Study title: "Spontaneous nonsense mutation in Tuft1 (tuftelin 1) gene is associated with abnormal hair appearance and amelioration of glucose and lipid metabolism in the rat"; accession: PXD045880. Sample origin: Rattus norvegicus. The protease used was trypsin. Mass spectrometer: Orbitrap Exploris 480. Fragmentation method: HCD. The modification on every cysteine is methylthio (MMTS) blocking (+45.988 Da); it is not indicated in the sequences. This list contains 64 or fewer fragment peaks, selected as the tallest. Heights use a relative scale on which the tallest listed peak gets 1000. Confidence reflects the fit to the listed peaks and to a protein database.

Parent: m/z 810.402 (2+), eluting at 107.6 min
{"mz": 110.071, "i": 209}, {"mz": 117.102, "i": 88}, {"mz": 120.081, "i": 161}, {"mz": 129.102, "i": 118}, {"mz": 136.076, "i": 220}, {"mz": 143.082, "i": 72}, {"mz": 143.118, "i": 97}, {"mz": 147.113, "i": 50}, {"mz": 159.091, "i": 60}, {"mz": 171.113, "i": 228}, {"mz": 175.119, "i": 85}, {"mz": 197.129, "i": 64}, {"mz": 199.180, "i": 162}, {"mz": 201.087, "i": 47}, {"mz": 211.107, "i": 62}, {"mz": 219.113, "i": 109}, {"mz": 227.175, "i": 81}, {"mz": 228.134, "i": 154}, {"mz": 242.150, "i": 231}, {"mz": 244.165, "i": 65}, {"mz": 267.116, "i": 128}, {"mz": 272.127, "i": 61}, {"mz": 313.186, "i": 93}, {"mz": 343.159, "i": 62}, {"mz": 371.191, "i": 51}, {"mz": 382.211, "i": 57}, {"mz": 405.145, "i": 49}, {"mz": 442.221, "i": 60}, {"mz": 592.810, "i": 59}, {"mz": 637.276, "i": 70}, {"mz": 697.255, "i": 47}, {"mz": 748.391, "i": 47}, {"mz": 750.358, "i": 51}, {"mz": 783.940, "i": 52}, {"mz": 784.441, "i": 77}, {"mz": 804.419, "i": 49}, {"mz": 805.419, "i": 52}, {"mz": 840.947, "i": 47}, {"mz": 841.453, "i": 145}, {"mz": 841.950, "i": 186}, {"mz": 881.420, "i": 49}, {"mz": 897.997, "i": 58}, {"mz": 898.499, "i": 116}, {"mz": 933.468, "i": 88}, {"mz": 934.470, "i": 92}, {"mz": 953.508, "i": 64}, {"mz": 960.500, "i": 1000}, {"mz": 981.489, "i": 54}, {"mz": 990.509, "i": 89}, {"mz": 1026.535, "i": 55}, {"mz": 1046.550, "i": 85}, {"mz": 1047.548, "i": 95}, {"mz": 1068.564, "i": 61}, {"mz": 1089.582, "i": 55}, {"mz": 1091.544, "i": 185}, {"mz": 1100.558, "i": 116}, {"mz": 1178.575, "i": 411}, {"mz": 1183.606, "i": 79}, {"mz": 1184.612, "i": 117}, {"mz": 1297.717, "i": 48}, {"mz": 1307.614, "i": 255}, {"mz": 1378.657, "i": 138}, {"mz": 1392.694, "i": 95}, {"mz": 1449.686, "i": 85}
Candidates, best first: {"VAAAESMPLLLECAR": "99%"}
Formula: C68H118N18O21S3
Calculated monoisotopic mass: 1618.7881 Da
Cleavages seen: 9 of 14
Source protein: Importin 5 (Ipo5, A0ABK0LAL4)
Species: Rattus norvegicus
Observed mass: 1618.789 Da
Order not shown by the fragments: V1-A2, P8-L9, L11-A14
Peak assignments: 143.082 -> int(AA), 143.118 -> a2, 171.113 -> b2, 175.119 -> y1, 199.180 -> int(LL-CO), 201.087 -> int(AE), 227.175 -> int(LL), 242.150 -> b3, 313.186 -> b4, 343.159 -> int(AAAE), 637.276 -> y5, 750.358 -> y6, 960.500 -> y8, 1091.544 -> y9, 1178.575 -> y10, 1307.614 -> y11, 1378.657 -> y12, 1449.686 -> y13